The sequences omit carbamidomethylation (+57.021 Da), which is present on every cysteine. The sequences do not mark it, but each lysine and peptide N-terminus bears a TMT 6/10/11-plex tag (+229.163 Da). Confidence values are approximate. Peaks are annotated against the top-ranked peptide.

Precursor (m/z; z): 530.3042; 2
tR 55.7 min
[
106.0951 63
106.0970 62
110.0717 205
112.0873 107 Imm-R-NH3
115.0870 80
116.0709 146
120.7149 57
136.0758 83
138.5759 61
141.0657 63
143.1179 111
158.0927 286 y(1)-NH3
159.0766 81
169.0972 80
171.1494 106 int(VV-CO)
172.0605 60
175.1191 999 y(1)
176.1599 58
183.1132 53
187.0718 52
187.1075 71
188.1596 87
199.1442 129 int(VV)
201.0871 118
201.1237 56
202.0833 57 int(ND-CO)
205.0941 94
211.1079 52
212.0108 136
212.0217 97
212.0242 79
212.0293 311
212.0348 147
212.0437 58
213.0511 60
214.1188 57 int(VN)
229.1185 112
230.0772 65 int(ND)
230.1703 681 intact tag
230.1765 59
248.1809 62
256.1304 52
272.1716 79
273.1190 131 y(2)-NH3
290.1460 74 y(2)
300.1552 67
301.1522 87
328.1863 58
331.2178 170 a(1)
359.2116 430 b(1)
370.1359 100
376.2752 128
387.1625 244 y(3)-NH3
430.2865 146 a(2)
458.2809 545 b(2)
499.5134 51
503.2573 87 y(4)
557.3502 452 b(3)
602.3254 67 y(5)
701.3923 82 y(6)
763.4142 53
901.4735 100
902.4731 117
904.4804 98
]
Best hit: EVVVNDR
Match confidence: 98%
Other candidates: none
Mods: only the fixed ones
Formula: C42[13C]4H79N12[15N]O15
Mass error: +1.4 ppm
Cleavages seen: 5 of 6
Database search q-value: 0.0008
Protein: Ras-related protein Rab7 (Rab7, O76742)
Residues: 49-55
Species: Drosophila melanogaster
Precursor neutral mass: 1058.594 Da

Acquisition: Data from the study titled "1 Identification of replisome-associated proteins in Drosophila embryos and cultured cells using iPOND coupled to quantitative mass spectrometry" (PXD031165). Sample: Drosophila melanogaster. The sample: material: whole embryos; time: 3-5 h after egg laying (post-MZT); extract: iPOND streptavidin pull-down of EdU-labelled nascent chromatin; multiplexed conditions: EdU pulse and thymidine chase replicates. The peptides come from proteins digested with trypsin. MS/MS fragmentation: HCD.